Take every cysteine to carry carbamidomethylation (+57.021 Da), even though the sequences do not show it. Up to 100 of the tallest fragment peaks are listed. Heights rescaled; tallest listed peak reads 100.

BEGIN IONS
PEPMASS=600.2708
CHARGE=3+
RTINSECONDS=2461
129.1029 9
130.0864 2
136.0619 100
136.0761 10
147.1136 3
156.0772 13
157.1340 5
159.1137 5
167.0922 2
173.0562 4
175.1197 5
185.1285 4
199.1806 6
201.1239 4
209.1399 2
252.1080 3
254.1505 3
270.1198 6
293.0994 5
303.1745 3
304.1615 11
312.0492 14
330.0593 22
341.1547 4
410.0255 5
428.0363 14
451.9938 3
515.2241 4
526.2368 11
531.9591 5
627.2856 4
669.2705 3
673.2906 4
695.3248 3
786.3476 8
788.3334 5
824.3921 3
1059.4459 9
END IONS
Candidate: DGVDYHVSADLTGQANH
Reliability: 99%
Mods: none; Mass error: -0.7 ppm; Bond coverage: 8 of 16; Precursor neutral mass: 1797.791 Da; Termini: one end was not made by the enzyme; Order not fixed by the main ion series: D1-G2, V3-V7, S8-D10, G13-Q14
Ion assignments:
- 136.0761: imm(Y)
- 156.0772: y_1
- 173.0562: b_2
- 252.1080: y_2-H2O
- 270.1198: y_2
- 341.1547: y_3
- 515.2241: VDYH internal
- 526.2368: y_5
- 627.2856: y_6
- 669.2705: b_6-H2O
- 786.3476: b_7
- 1059.4459: b_10

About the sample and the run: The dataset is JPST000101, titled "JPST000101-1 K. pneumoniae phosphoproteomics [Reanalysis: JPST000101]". The sample comes from Klebsiella pneumoniae. Enzymatic digestion was performed using trypsin. For these measurements the instrument was TripleTOF 5600.